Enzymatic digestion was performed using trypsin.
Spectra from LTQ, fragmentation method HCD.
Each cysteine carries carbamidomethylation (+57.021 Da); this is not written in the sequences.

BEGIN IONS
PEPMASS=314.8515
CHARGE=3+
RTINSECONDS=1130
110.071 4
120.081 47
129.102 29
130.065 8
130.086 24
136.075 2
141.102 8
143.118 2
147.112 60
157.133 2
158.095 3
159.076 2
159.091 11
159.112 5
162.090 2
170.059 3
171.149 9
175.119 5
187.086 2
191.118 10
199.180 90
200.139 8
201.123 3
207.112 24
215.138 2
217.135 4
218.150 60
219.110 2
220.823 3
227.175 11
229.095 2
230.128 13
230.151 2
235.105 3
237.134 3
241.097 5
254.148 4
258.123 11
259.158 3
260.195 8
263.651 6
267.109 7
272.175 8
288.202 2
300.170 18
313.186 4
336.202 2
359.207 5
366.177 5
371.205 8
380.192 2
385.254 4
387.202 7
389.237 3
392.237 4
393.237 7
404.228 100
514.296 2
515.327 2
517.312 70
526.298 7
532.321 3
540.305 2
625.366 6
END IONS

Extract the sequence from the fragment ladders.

With a charge of 3+, the precursor at m/z 314.8515 amounts to 941.533 Da as a neutral molecule.

The y ladder begins at 19.018 (water plus a proton) and is read from the C-terminus:
y1 147.112: +128.094 = K
y2 260.195: +113.083 = L/I
y3 389.237: +129.042 = E
y4 526.298: +137.061 = H
y5 625.366: +99.068 = V
The last y ion falls 317.17 short of MH+, which corresponds to a gap, not read here

These steps get as far as [317.17]VHELK, leaving the gaps open. Leu and Ile weigh the same, so both are written L.

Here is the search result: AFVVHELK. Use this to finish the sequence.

Gap 317.17 -> AFV (317.174)
Its calculated mass is 941.533 Da, and the precursor gives 941.533.

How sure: 99%
Peaks accounted for: 110.071 imm(H), 120.081 imm(F), 129.102 y1-H2O, 130.086 y1-NH3, 147.112 y1, 191.118 a2, 219.110 b2, 260.195 y2, 263.651 y4++, 300.170 b3-H2O, 313.186 y5++, 336.202 int(VVH), 366.177 int(VHE), 380.192 int(HEL), 389.237 y3, 526.298 y4, 625.366 y5